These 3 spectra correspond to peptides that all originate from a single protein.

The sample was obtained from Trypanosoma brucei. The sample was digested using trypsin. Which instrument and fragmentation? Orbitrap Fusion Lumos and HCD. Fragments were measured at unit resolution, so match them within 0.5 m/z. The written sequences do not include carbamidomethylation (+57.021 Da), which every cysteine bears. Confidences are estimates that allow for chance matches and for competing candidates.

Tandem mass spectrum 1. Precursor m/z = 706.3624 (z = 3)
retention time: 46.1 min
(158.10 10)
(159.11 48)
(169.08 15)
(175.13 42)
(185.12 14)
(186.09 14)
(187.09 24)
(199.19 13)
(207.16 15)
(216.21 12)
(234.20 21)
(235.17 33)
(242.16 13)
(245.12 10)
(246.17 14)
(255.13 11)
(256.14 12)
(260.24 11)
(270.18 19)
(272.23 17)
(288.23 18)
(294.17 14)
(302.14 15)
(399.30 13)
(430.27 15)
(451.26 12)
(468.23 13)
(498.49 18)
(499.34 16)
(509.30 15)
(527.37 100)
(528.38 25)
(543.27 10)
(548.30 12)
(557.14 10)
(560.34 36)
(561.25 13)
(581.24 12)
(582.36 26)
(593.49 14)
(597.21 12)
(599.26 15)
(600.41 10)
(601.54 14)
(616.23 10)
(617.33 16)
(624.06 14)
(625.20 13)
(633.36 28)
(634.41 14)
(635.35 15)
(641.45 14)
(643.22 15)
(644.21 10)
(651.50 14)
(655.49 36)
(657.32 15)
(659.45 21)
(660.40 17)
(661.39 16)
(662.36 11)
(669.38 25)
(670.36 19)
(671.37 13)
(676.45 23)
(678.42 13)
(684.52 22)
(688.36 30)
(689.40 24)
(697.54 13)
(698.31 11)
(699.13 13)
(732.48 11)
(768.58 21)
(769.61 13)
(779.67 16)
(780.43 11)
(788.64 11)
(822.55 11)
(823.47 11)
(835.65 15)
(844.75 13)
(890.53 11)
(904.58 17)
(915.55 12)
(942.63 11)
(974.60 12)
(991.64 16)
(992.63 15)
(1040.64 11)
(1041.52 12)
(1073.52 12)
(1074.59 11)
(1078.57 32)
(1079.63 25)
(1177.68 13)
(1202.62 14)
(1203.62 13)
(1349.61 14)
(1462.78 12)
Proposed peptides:
#1 DRPVNSW[+15.9949]SDEFLKPPVSK | probable
Fragment matches: y5+ = 527.37, y6+ = 655.49, b5+ = 582.36, y5+ iso1 = 528.38, b6+ = 669.38, y2+ = 234.20, y7+ = 768.58, b2+ = 272.23, y4+ = 430.27, b3++ = 185.12, y11++ = 624.06, b11+ = 1349.61, b10+ = 1202.62, b14++ = 844.75, y7+ iso1 = 769.61, b4+ = 468.23, b9+ = 1073.52, b12+ = 1462.78, y8+ = 915.55, b4-NH3+ = 451.26, b2-NH3+ = 255.13, b16++ = 942.63

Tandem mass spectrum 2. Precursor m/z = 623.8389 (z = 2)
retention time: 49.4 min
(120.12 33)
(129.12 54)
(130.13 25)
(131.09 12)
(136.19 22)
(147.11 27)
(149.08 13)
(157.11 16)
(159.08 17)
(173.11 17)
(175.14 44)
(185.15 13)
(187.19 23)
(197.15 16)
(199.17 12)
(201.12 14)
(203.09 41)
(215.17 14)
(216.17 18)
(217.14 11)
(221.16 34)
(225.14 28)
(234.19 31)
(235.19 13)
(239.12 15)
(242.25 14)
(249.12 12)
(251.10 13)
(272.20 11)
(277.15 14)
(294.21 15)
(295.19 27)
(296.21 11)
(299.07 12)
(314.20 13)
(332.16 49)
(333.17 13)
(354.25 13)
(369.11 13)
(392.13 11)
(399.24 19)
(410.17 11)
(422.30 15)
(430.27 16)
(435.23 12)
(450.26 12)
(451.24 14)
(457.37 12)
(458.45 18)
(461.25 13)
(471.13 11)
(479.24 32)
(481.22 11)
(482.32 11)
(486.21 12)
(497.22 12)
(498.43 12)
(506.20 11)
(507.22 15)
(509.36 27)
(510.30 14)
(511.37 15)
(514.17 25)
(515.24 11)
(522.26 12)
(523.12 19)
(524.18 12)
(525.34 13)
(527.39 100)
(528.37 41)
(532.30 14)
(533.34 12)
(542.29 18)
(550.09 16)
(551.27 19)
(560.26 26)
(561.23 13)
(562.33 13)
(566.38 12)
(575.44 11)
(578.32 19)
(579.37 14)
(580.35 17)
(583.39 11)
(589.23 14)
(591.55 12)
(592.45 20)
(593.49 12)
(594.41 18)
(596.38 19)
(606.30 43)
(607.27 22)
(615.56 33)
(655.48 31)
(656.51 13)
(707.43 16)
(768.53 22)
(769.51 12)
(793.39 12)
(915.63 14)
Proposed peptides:
#1 SDEFLKPPVSK | secure
Fragment matches: y5+ = 527.39, y1-H2O+ = 129.12, b3+ = 332.16, a2+ = 175.14, b2+ = 203.09, y5+ iso1 = 528.37, imm. F = 120.12, b4+ = 479.24, y2+ = 234.19, y6+ = 655.48, y1+ = 147.11, y5-H2O+ = 509.36, y7+ = 768.53, y2-H2O+ = 216.17, y4+ = 430.27, y8+ = 915.63, a4+ = 451.24, b3-H2O+ = 314.20, b4-H2O+ = 461.25, y6+ iso1 = 656.51, b2-H2O+ = 185.15, y7+ iso1 = 769.51

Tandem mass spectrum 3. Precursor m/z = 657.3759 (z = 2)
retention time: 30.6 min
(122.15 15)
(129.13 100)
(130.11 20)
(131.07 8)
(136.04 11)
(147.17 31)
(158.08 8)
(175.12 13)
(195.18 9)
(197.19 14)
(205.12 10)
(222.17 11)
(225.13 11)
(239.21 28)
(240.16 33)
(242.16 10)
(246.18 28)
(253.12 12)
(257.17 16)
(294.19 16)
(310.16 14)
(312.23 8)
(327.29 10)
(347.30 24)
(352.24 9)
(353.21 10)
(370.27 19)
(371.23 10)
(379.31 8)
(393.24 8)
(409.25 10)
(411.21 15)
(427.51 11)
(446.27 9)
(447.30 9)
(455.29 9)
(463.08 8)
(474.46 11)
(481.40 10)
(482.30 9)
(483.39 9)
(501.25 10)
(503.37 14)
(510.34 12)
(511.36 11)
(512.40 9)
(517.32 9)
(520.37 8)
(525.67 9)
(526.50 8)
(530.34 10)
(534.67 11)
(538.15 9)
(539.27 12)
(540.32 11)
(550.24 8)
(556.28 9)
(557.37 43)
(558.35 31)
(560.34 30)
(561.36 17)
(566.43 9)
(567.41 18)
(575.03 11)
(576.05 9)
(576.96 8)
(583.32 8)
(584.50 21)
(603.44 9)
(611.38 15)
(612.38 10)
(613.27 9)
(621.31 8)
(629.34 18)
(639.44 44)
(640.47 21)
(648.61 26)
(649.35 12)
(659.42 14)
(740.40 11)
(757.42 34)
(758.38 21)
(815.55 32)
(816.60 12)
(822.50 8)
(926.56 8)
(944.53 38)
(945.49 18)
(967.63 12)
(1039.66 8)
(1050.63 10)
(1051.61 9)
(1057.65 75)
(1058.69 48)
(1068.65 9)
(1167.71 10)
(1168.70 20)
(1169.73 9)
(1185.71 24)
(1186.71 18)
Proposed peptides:
#1 KQLEGSNPLTVK | secure
Fragment matches: y1-H2O+ = 129.13, y10+ = 1057.65, y10+ iso1 = 1058.69, y5+ = 557.37, y9+ = 944.53, b7+ = 757.42, b2-NH3+ = 240.16, y8+ = 815.55, y1+ = 147.17, y2+ = 246.18, b2-H2O+ = 239.21, p-H2O++ = 648.61, y11+ = 1185.71, y3+ = 347.30, y11-NH3+ = 1168.70, b3+ = 370.27, y9+ iso1 = 945.49, y11+ iso1 = 1186.71, b2+ = 257.17, y8+ iso1 = 816.60, b5-NH3+ = 539.27, b9+ = 967.63, b7-NH3+ = 740.40, b10-H2O+ = 1050.63, b3-NH3+ = 353.21, b11+ = 1167.71, b4-H2O+ = 481.40, y11-NH3+ iso1 = 1169.73, b5+ = 556.28, b10+ = 1068.65, b3-H2O+ = 352.24, y10-H2O+ = 1039.66, y9-H2O+ = 926.56

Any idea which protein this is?
Reiske iron-sulfur protein, mitochondrial (Tb09.211.4700, Q38D40).

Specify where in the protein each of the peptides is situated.
KQLEGSNPLTVK (23-34), DRPVNSWSDEFLKPPVSK (35-52), SDEFLKPPVSK (42-52).

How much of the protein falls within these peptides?
30 of 297 residues; coverage 10%.